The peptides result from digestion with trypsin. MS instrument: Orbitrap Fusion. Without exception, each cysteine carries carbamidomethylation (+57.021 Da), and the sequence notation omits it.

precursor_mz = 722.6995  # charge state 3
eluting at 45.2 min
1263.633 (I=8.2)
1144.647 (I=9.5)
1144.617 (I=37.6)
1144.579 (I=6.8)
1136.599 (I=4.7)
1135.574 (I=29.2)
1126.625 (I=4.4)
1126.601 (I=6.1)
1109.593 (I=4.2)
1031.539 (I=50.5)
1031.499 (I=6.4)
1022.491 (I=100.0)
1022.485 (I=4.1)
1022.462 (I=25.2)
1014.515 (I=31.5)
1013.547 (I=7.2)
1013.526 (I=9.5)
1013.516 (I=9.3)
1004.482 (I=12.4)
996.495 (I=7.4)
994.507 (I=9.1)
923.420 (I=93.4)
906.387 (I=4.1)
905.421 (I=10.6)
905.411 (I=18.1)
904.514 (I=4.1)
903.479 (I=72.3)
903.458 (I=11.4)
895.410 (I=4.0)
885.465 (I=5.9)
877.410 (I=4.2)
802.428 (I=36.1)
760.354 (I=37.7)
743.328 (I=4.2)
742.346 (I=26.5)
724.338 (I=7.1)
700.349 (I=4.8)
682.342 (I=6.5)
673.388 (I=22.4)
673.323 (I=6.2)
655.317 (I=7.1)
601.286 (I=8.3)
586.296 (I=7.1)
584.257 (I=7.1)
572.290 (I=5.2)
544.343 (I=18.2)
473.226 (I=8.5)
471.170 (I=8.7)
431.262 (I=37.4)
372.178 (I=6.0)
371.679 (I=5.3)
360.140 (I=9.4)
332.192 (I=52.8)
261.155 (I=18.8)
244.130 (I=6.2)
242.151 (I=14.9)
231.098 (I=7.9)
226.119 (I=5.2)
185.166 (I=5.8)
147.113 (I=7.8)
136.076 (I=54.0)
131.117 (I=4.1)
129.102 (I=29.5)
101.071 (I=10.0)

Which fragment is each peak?
147.113 -> y1 +K, 261.155 -> y2 +N, 332.192 -> y3 +A, 431.262 -> y4 +V, 544.343 -> y5 +L, 673.388 -> y6 +E, 802.428 -> y7 +E, 903.479 -> y8 +T, 1031.539 -> y9 +Q, 1144.617 -> y10 +L, 586.296 -> b6, 673.323 -> b7 +S, 760.354 -> b8 +S, 923.420 -> b9 +Y, 1022.491 -> b10 +V, 1135.574 -> b11 +L, 1263.633 -> b12 +Q, 129.102 -> y1-H2O, 244.130 -> y2-NH3, 885.465 -> y8-H2O, 1013.526 -> y9-H2O, 1014.515 -> y9-NH3, 1126.601 -> y10-H2O, 655.317 -> b7-H2O, 742.346 -> b8-H2O, 743.328 -> b8-NH3, 371.679 -> b8-H2O++, 905.411 -> b9-H2O, 906.387 -> b9-NH3, 1004.482 -> b10-H2O, 231.098 -> internal-TE, 242.151 -> internal-LQ, 360.140 -> internal-TEE, 372.178 -> internal-EEL, 473.226 -> internal-TEEL, 101.071 -> immonium Q, 136.076 -> immonium Y

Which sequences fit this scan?
KQGGSQSSYVLQTEELVANK
Certainty: very strong